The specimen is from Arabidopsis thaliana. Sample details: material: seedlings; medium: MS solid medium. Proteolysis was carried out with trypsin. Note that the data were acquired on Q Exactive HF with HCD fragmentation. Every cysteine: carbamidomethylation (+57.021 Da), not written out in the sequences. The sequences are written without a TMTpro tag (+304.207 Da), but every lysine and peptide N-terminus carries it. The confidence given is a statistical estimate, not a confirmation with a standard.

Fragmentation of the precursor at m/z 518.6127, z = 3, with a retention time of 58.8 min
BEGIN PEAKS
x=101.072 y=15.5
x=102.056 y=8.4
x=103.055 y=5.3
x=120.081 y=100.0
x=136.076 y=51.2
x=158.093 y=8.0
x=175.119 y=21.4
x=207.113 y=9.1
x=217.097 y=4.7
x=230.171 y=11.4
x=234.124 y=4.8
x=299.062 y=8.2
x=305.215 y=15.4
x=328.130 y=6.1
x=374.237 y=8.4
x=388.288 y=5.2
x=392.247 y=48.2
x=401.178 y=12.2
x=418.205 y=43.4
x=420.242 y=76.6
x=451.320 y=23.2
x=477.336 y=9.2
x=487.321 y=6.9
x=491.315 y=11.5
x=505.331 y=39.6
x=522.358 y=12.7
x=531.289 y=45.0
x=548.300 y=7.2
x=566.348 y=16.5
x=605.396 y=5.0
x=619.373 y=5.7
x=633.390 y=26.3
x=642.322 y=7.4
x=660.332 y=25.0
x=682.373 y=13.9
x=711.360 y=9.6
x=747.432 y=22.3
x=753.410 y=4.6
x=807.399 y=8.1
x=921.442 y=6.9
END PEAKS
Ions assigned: 101.072 is immonium Q, 102.056 is immonium E, 120.081 is immonium F, 158.093 is y1-NH3, 175.119 is y1, 305.215 is intact tag, 392.247 is b1, 401.178 is y4-NH3, 418.205 is y4, 477.336 is a2, 487.321 is b2-H2O, 505.331 is b2, 531.289 is y5, 605.396 is a3, 633.390 is b3, 642.322 is y6-H2O, 660.332 is y6, 747.432 is b4, 807.399 is y7, 921.442 is y8
Shortlist:
#1 SLQNFEIGGER [99%]
Mods: only the fixed ones | Molecular formula: C61[13C]7H109N17[15N]2O22 | Error: -0.5 ppm | Intensity explained: 62% | Bond coverage: 8 of 10 | Observed mass: 1552.816 Da | Residues whose order the peaks leave open: G8-E10